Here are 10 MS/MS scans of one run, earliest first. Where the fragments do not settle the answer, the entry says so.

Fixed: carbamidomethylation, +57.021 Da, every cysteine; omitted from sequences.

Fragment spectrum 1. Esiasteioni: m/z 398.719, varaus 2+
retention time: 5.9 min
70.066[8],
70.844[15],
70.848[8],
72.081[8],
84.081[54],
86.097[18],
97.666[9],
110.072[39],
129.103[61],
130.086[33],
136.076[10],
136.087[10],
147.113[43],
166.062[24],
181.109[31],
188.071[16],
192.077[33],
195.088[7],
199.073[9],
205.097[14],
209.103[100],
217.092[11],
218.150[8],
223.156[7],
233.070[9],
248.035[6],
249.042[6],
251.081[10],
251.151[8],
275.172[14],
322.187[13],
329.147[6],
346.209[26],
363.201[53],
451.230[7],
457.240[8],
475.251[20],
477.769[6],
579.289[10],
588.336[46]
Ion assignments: 84.08 (Imm-K-17) | 86.10 (Imm-L/I) | 110.07 (Imm-H) | 129.10 (y1-18) | 130.09 (y1-17) | 147.11 (y1) | 181.11 (a2) | 209.10 (b2) | 218.15 (y2) | 223.16 (internal-HI-28) | 251.15 (internal-HI) | 275.17 (y3) | 322.19 (b3) | 329.15 (internal-EAGA) | 346.21 (y4) | 363.20 (y7^2) | 451.23 (b4) | 457.24 (y5-18) | 475.25 (y5) | 579.29 (b6) | 588.34 (y6)
Rank 1: AHIEAGAK
Chance of being right: 0.99
Bond coverage: 7 of 7

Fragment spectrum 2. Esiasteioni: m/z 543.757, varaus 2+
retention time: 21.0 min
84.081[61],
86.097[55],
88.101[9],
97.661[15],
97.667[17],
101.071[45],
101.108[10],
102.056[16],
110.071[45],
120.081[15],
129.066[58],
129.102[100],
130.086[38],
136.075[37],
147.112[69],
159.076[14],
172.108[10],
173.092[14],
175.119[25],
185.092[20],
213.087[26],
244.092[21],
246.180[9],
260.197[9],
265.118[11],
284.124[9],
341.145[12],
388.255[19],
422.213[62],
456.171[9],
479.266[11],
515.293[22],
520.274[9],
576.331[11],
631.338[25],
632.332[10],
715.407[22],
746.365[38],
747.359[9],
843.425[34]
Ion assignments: 86.10 (Imm-L/I) | 101.07 (a1) | 175.12 (y1) | 244.09 (b2) | 341.15 (b3) | 422.21 (y7^2) | 456.17 (b4) | 631.34 (y5) | 746.37 (y6) | 843.43 (y7)
Rank 1: QDPDDDLLR
Chance of being right: 0.60

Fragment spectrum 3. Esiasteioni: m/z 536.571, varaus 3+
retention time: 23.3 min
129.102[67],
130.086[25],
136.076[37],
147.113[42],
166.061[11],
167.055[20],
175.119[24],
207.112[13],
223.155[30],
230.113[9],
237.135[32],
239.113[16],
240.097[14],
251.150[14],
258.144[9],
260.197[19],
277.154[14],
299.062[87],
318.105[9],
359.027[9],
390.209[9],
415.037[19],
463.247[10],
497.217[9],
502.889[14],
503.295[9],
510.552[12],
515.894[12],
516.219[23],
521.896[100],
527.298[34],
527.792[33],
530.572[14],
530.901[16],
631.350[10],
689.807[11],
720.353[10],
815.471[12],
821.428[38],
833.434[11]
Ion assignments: none
Rank 1: unassigned

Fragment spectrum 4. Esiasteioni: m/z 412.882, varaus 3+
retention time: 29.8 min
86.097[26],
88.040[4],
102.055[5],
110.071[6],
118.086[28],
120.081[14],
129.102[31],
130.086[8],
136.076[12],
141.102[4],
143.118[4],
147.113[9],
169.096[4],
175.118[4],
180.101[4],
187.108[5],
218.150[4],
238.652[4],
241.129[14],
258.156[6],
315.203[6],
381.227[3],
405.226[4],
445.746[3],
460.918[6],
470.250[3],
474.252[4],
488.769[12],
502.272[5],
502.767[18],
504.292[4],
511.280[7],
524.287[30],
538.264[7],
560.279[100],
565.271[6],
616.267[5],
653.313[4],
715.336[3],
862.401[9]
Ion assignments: 88.04 (Imm-D) | 102.06 (Imm-E) | 118.09 (y1) | 120.08 (Imm-F) | 241.13 (b2-17) | 258.16 (b2) | 381.23 (b6^2) | 405.23 (b3) | 445.75 (b7^2) | 474.25 (b8^2) | 502.77 (b9^2) | 504.29 (b4) | 560.28 (b10^2) | 715.34 (y7-18)
Rank 1: TRFVTREGGDV
Chance of being right: 0.99
Bond coverage: 8 of 10

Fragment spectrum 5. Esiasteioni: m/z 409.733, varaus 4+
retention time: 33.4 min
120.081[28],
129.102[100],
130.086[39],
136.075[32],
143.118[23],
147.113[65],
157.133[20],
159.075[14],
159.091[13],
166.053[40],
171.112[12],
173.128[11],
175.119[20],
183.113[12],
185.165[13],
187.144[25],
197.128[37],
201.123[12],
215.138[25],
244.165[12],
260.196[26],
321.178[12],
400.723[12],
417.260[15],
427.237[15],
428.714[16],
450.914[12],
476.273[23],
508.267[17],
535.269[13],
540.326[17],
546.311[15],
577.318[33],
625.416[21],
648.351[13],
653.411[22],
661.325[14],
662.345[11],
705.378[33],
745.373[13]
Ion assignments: none
Rank 1: no reliable match

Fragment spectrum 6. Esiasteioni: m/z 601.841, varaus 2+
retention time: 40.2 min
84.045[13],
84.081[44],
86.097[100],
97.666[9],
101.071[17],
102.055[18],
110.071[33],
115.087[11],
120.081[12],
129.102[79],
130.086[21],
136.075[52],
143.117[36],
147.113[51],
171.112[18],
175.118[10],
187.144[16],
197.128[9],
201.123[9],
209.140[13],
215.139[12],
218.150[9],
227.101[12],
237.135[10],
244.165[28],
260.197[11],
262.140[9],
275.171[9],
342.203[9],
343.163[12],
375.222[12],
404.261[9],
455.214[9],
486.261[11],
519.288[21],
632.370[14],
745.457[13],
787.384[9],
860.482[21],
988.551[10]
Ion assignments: 84.05 (Imm-Q-17) | 84.08 (Imm-K-17) | 86.10 (Imm-L/I) | 101.07 (Imm-Q) | 129.10 (y1-18) | 130.09 (y1-17) | 147.11 (y1) | 187.14 (a2) | 197.13 (b2-18) | 215.14 (b2) | 342.20 (internal-DLL) | 404.26 (y3) | 486.26 (y8-17^2) | 519.29 (y4) | 632.37 (y5) | 745.46 (y6) | 860.48 (y7)
Rank 1: ITQDLLDRTK
Chance of being right: 0.99
Bond coverage: 7 of 9

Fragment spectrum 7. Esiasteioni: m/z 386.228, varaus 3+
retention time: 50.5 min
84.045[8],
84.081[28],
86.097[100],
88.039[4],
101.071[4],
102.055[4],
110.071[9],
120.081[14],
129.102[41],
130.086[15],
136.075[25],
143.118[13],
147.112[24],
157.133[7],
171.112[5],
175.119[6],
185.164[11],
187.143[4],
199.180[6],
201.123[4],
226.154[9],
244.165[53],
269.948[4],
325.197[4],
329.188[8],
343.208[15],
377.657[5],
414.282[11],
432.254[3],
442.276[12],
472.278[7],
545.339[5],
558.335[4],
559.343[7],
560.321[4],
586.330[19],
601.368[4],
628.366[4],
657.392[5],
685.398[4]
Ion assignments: 84.08 (Imm-K-17) | 86.10 (Imm-L/I) | 88.04 (Imm-D) | 120.08 (b2-17^2) | 129.10 (y1-18) | 130.09 (y1-17) | 147.11 (y1) | 226.15 (y2-18) | 244.17 (y2) | 325.20 (b3-18) | 343.21 (b3) | 414.28 (a4) | 442.28 (b4) | 472.28 (y4) | 558.34 (a6) | 586.33 (b6) | 628.37 (y6) | 685.40 (b7)
Rank 1: RVSVSGVLDPK
Chance of being right: 0.98
Bond coverage: 7 of 10

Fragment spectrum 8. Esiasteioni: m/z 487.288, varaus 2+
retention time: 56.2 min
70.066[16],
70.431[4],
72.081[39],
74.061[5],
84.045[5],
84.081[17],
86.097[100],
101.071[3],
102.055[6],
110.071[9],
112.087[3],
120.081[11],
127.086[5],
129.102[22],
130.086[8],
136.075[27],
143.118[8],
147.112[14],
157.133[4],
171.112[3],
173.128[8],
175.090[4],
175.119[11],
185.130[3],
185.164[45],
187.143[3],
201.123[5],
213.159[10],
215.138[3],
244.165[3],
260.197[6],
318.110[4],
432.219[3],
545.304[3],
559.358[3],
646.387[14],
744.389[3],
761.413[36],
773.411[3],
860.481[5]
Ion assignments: 72.08 (Imm-V) | 74.06 (Imm-T) | 86.10 (Imm-L/I) | 112.09 (Imm-R-17) | 175.12 (y1) | 185.16 (a2) | 187.14 (internal-TL-28) | 213.16 (b2) | 215.14 (internal-TL) | 559.36 (y5) | 646.39 (y6) | 744.39 (y7-17) | 761.41 (y7) | 860.48 (y8)
Rank 1: LVDSGTLIR
Chance of being right: 0.85
Bond coverage: 5 of 8

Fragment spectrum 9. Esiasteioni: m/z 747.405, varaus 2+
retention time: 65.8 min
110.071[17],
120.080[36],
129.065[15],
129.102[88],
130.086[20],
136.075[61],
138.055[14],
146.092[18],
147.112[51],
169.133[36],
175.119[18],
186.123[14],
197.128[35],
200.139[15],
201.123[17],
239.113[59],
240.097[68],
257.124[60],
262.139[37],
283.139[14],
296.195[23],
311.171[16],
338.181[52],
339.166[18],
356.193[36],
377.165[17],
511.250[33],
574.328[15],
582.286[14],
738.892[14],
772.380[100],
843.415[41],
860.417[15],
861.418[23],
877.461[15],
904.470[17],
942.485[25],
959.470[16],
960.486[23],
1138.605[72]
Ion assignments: 129.10 (y1-18) | 130.09 (y1-17) | 147.11 (y1) | 169.13 (internal-VP-28) | 197.13 (internal-VP) | 239.11 (b2-18) | 240.10 (b2-17) | 257.12 (b2) | 262.14 (y2) | 283.14 (internal-PGQ) | 296.20 (internal-VPV) | 338.18 (b3-18) | 339.17 (b3-17) | 356.19 (b3) | 377.17 (y3) | 511.25 (internal-PGQLD) | 738.89 (precursor-17^2) | 772.38 (y7) | 843.42 (y8) | 942.49 (y9) | 1138.61 (y11)
Rank 1: QQVPVVAPGQLDDK
Chance of being right: 0.98
Bond coverage: 8 of 13

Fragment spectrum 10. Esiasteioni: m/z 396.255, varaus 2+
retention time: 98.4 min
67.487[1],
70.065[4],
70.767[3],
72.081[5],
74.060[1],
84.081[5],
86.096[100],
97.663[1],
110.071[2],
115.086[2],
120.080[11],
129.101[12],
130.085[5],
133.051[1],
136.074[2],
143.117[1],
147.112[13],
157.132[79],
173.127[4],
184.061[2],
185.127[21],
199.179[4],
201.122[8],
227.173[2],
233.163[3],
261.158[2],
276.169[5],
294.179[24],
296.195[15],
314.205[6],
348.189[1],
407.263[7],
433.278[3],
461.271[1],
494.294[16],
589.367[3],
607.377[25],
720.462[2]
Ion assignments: 84.08 (Imm-K-17) | 86.10 (Imm-L/I) | 120.08 (Imm-F) | 129.10 (y1-18) | 130.09 (y1-17) | 147.11 (y1) | 157.13 (a2) | 173.13 (internal-LS-28) | 185.13 (b2) | 199.18 (internal-LL-28) | 201.12 (internal-LS) | 227.17 (internal-LL) | 233.16 (internal-LF-28) | 261.16 (internal-LF) | 276.17 (y2-18) | 294.18 (y2) | 296.20 (internal-LLS-18) | 314.21 (internal-LLS) | 348.19 (internal-SLF) | 407.26 (y3) | 461.27 (internal-LSLF) | 494.29 (y4) | 589.37 (y5-18) | 607.38 (y5) | 720.46 (y6)
Rank 1: ALLSLFK
Chance of being right: 0.95
Bond coverage: 6 of 6

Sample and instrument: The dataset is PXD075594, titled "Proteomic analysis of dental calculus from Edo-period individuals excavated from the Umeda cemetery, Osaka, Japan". Palaeoproteomic analysis of dental calculus from premodern commoners buried in an urban cemetery, used to identify dietary proteins and assess the accessibility of food items. Calculus from each individual was extracted separately, and EDTA and pellet fractions were analysed by LC-MS/MS alongside bone collagen stable isotope analysis. The protein sample was treated with trypsin for digestion. Mass spectrometer Q Exactive Plus, fragmentation HCD.